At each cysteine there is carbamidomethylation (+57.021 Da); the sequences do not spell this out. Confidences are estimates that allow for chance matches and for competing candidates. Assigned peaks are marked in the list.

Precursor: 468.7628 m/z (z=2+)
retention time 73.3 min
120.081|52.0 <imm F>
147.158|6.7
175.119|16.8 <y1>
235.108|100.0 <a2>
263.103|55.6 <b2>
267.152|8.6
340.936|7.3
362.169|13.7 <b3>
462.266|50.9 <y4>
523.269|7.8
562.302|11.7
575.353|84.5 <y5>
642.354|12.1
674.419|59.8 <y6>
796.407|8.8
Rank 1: DFVITSVR (0.99)
Modifications: none
Molecular formula: C42H69N11O13
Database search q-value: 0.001
Protein: Alpha-mannosidase (BV898_09373, A0A1W0WMU0)
Location: 949-956
Species: Hypsibius exemplaris
Observed mass: 935.511 Da
Stretches of unproven order: D1-F2, T5-V7

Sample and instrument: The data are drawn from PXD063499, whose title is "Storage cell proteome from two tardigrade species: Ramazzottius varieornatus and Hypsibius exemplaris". The study's record names Ramazzottius varieornatus and Hypsibius exemplaris. Sample conditions: material: storage cells; treatment: starved 48 h. Digest: trypsin. The measurements used Orbitrap Exploris 480 as the mass spectrometer and HCD for fragmentation.